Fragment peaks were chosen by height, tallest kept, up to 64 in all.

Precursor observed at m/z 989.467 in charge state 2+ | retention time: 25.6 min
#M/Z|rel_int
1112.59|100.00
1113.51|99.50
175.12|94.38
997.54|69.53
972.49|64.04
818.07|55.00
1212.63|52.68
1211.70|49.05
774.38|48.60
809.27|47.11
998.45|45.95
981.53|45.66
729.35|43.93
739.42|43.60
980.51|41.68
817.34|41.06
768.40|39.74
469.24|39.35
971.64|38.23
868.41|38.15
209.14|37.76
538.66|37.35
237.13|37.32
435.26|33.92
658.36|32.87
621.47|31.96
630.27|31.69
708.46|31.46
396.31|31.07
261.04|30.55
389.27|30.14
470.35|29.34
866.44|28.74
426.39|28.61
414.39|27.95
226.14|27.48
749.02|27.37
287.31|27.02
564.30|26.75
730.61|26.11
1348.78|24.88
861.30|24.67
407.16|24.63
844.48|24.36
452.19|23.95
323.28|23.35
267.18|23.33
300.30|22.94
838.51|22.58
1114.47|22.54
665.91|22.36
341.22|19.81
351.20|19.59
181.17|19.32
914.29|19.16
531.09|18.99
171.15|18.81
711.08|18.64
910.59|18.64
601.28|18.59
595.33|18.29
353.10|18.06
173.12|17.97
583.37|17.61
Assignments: 173.12 b2, 175.12 y1, 226.14 b3-H2O, 414.39 b5-H2O, 564.30 y4, 621.47 y5, 630.27 b7, 665.91 y12-H2O 2+, 708.46 y6, 739.42 a8, 817.34 y15 2+, 838.51 a9, 866.44 b9, 910.59 y8, 980.51 parent-H2O 2+, 981.53 b10, 997.54 y9, 998.45 y9 M+1, 1112.59 y10, 1211.70 y11, 1348.78 y12
Best candidate: ATATSPTHVDSTTSGNQFR
Match confidence: 0.99
Modified residues: none | Theoretical neutral mass: 1976.9188 Da | Bonds covered: 11 of 18 | Neutral mass: 1976.919 Da | Residues whose order the peaks leave open: A1-T2, A3-T4, S5-T7, N16-F18

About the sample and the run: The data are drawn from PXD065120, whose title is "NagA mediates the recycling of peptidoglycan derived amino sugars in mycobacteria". Species of origin: Mycolicibacterium smegmatis. Sample conditions: material: whole cells; medium: Middlebrook 7H9; time: mid-exponential phase (OD600 0.8); genotype: wild type. For digestion, trypsin was used. Acquired on Orbitrap Fusion. MS2 resolution: low (0.5 m/z tolerance).